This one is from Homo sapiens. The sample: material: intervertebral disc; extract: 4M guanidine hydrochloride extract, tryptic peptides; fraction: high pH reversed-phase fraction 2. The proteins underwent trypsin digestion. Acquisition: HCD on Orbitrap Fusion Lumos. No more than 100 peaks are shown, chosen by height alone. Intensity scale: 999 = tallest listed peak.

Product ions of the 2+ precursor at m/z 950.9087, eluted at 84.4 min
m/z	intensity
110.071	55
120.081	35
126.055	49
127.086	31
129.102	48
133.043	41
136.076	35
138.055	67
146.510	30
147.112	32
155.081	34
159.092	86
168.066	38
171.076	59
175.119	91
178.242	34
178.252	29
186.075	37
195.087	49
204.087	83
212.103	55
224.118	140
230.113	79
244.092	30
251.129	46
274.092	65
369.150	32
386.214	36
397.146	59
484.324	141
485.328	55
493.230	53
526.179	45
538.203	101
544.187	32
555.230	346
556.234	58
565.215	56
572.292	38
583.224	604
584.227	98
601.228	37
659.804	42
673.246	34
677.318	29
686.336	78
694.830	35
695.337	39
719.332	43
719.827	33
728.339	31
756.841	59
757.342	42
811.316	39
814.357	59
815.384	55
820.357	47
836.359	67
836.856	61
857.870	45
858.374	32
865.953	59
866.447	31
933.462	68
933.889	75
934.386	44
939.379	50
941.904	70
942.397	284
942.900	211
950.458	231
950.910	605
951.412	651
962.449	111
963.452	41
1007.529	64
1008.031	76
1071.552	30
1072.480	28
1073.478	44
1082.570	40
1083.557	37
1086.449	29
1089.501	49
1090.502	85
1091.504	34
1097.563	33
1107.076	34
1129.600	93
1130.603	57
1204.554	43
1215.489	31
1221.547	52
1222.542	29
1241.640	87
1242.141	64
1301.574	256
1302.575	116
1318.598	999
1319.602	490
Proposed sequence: WSDGHPMQFENWRPN, 0.99
Modifications: none; Calculated monoisotopic mass: 1899.8111 Da; Precursor error: -4.3 ppm; Explained intensity: 70%; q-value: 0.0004; Source protein: Aggrecan core protein (ACAN, P16112); Precursor neutral mass: 1899.803 Da; Specificity: one end was not made by the enzyme; Residues whose order the peaks leave open: P14-N15
Explained peaks: [(110.071, "imm. H"), (120.081, "imm. F"), (159.092, "imm. W"), (195.087, "internal-GH"), (212.103, "y2-H2O"), (230.113, "y2"), (244.092, "internal-EN"), (386.214, "y3"), (397.146, "internal-SDGH"), (555.230, "a5"), (556.234, "a5 13C"), (565.215, "b5-H2O"), (572.292, "y4"), (583.224, "b5"), (584.227, "b5 13C"), (659.804, "y10(2+)"), (686.336, "y5"), (719.332, "y11-H2O(2+)"), (719.827, "y11-H2O(2+) 13C"), (728.339, "y11(2+)"), (756.841, "y12(2+)"), (757.342, "y12(2+) 13C"), (811.316, "b7"), (814.357, "y13(2+)"), (815.384, "y6"), (836.359, "b13(2+)"), (836.856, "b13(2+) 13C"), (857.870, "y14(2+)"), (858.374, "y14(2+) 13C"), (939.379, "b8"), (941.904, "p-H2O(2+)"), (942.397, "p-NH3(2+)"), (942.900, "p-NH3(2+) 13C"), (950.910, "p(2+)"), (951.412, "p(2+) 13C"), (962.449, "y7"), (963.452, "y7 13C"), (1072.480, "y8-H2O"), (1073.478, "y8-NH3"), (1086.449, "b9"), (1090.502, "y8"), (1091.504, "y8 13C"), (1215.489, "b10"), (1221.547, "y9"), (1222.542, "y9 13C"), (1301.574, "y10-NH3"), (1302.575, "y10-NH3 13C"), (1318.598, "y10"), (1319.602, "y10 13C")]